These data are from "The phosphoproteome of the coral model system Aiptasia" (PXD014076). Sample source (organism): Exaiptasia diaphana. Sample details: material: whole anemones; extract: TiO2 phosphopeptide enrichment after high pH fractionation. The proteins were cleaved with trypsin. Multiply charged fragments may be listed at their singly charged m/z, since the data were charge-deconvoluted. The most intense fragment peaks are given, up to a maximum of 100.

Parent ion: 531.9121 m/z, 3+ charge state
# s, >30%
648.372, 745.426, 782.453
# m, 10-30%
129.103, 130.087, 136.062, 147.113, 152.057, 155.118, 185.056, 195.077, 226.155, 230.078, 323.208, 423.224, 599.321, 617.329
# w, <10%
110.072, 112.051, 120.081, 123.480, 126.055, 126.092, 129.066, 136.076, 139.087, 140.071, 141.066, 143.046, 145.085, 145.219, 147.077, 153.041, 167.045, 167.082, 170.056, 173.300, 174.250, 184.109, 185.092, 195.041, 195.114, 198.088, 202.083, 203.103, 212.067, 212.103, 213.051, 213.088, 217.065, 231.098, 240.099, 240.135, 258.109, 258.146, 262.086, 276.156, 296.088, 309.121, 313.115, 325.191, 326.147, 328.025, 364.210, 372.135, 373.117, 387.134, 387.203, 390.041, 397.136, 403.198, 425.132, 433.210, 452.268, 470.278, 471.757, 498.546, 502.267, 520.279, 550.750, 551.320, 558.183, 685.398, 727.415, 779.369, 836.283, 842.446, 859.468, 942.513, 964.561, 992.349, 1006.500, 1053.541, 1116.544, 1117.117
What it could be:
1. DNTEQM(+15.99)NPPKFEK | 0.99
Mods: oxidation on M6; Elemental formula: C67H104N18O25S; Calculated mass: 1592.7141 Da; Intensity explained: 59%; Backbone bonds with an ion: 9 of 12; Neutral mass: 1592.714 Da
Labelled peaks:
120.081	F immonium
129.103	y1-18
130.087	y1-17
147.113	y1
184.109	int(NP-28)
195.114	int(PP)
202.083	a2
203.103	int(TE-28)
212.067	b2-18
212.103	int(NP)
213.051	b2-17
213.088	int(TE-18)
226.155	int(PK)
230.078	b2
231.098	int(TE)
240.099	int(EQ-18)
258.109	int(EQ)
258.146	y2-18
262.086	int(M(+15.99)N)
276.156	y2
313.115	b3-18
323.208	int(PPK)
364.210	y6-18^2
423.224	y3
470.278	int(PPKF)
502.267	int(PKFE)
551.320	y4
599.321	int(PPKFE)
648.372	y5
727.415	y6-18
745.426	y6
842.446	y7-17
859.468	y7
1006.500	y8
1116.544	y9-18